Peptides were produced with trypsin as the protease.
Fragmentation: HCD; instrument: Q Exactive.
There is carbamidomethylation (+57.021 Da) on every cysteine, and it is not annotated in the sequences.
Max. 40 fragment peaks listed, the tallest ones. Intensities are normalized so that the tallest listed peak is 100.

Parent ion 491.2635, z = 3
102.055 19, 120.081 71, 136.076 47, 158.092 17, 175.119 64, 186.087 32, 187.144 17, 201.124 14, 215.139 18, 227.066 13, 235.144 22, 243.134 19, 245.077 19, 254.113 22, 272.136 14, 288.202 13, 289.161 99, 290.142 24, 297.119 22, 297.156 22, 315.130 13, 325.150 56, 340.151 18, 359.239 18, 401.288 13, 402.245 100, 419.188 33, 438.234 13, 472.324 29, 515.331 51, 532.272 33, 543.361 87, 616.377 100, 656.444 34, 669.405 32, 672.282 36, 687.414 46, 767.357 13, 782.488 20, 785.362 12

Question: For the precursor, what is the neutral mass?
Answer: The m/z less the proton mass (1.00728), all multiplied by 3, is 1470.769 Da.

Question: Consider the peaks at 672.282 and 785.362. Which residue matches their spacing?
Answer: It works out to 113.080, which fits leucine or isoleucine (L/I) (residue mass 113.084).

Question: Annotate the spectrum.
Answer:
175.119  y1
289.161  y3
402.245  y4
515.331  y5
616.377  y6
687.414  y7
245.077  b2
672.282  b6
785.362  b7
158.092  y1-17
272.136  y3-17
669.405  y7-18
782.488  y8-18
227.066  b2-18
340.151  b3-18
767.357  b7-18
102.055  a1
186.087  internal GQ
187.144  internal TL-28
215.139  internal TL
243.134  internal LE
297.119  internal EGQ-18
315.130  internal EGQ

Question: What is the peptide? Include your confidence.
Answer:
1. EDLEGQIATLLGGR: 99%

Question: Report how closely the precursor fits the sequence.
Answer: Error in ppm: +0.6 (calculated m/z 491.2632).